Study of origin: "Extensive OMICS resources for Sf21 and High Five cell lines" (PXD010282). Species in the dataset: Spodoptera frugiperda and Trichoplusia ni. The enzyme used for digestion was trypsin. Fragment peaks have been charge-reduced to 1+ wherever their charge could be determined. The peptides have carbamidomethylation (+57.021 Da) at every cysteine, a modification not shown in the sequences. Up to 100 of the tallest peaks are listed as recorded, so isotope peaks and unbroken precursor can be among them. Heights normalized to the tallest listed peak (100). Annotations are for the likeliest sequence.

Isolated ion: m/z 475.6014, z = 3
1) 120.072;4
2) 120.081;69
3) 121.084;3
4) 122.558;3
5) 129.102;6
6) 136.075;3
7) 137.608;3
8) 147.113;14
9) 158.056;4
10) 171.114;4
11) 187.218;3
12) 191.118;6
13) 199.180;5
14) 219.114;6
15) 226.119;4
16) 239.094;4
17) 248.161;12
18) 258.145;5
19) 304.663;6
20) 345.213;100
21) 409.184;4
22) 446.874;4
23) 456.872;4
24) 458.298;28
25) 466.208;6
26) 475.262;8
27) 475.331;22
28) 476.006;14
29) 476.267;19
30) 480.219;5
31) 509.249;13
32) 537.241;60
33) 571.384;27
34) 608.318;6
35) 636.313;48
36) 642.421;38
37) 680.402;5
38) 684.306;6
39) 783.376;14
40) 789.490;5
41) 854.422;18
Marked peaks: 147.113 -> y1 +K; 248.161 -> y2 +T; 345.213 -> y3 +P; 458.298 -> y4 +L; 571.384 -> y5 +L; 642.421 -> y6 +A; 789.490 -> y7 +F; 409.184 -> b4; 466.208 -> b5 +G; 537.241 -> b6 +A; 636.313 -> b7 +V; 783.376 -> b8 +F; 854.422 -> b9 +A; 129.102 -> a2; 509.249 -> a6; 608.318 -> a7; 171.114 -> internal-AV; 191.118 -> internal-FA-CO; 219.114 -> internal-FA; 120.081 -> imm(F); 121.084 -> imm(F) M+1
Peptide: GVHDGAVFALLPTK
How sure: 0.99
Next best: none
Mods: none | Error: +0.0 ppm | Bond coverage: 10 of 13 | Organism: Trichoplusia ni | Observed mass: 1423.782 Da